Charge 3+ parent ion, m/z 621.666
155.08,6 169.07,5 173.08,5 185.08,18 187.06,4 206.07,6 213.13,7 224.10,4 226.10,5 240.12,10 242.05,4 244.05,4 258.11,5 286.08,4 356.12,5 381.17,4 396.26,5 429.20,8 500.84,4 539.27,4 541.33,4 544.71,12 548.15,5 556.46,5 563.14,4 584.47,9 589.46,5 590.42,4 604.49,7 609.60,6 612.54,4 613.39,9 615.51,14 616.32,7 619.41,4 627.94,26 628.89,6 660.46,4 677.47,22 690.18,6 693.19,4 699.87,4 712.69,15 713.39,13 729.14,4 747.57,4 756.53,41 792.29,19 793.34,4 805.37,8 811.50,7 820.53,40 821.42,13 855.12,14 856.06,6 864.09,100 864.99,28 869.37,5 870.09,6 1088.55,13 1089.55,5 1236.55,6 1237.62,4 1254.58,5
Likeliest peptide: K[Label:13C(6)15N(2)]SGASAVSGGSGVSQR[Label:13C(6)15N(4)]PFR[Label:13C(6)15N(4)] - 99%
Modifications: a heavy SILAC label on K1, a heavy SILAC label on R16 and a heavy SILAC label on R19
Calculated monoisotopic mass: 1861.9753 Da
From protein: RNA polymerase II elongation factor ELL (ELL, P55199)
Protein's organism: Homo sapiens
Order not fixed by the main ion series: G3-A4, G9-R16, P17-F18
What each peak is: 185.08 [y1], 224.10 [b2], 429.20 [y3], 584.47 [y11²⁺], 627.94 [y12²⁺], 677.47 [y13²⁺], 712.69 [y14²⁺], 756.53 [y15²⁺], 820.53 [y17²⁺], 855.12 [y18-H2O²⁺], 864.09 [y18²⁺], 1254.58 [y12]

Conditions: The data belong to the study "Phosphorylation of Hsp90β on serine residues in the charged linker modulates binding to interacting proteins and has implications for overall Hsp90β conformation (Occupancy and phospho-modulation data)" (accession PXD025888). Source organism: Homo sapiens. Instrument: Orbitrap Fusion. Fragment m/z values are accurate only to about 0.5.